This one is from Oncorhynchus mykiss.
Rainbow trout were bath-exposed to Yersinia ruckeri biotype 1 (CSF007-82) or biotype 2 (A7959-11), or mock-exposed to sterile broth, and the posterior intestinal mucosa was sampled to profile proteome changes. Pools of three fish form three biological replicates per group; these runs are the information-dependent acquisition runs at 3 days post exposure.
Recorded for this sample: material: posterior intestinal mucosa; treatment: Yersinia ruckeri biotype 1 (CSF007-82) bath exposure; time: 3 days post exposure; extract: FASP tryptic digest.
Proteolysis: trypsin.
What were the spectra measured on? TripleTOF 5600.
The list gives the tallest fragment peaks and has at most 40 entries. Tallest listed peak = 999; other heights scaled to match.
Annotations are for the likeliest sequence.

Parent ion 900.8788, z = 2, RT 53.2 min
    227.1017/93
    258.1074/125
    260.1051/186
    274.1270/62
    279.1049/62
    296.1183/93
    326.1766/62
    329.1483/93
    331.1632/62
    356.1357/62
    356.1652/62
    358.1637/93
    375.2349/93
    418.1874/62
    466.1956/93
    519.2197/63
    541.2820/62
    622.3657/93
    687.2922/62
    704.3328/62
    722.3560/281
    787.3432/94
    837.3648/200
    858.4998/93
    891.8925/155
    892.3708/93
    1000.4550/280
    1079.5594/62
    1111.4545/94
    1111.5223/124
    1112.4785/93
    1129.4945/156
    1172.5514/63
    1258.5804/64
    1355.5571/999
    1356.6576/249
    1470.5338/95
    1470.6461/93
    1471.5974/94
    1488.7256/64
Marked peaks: 227.1017 is int PE | 258.1074 is int AAD | 260.1051 is b3 | 375.2349 is y3 | 704.3328 is y6-H2O | 722.3560 is y6 | 837.3648 is y7 | 892.3708 is p-NH3^2 | 1000.4550 is y8 | 1111.4545 is y9-H2O | 1112.4785 is y9-NH3 | 1129.4945 is y9 | 1355.5571 is y11
Peptide candidates:
  GMAADPEEYDMSELSR - very likely, 90%
Elemental formula: C73H113N19O30S2
Intensity explained: 54%
Bonds covered: 7 of 15
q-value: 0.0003
Species: Oncorhynchus mykiss
Measured neutral mass: 1799.743 Da
Stretches of unproven order: G1-A3, A4-D5, P6-E7, M11-E13, L14-R16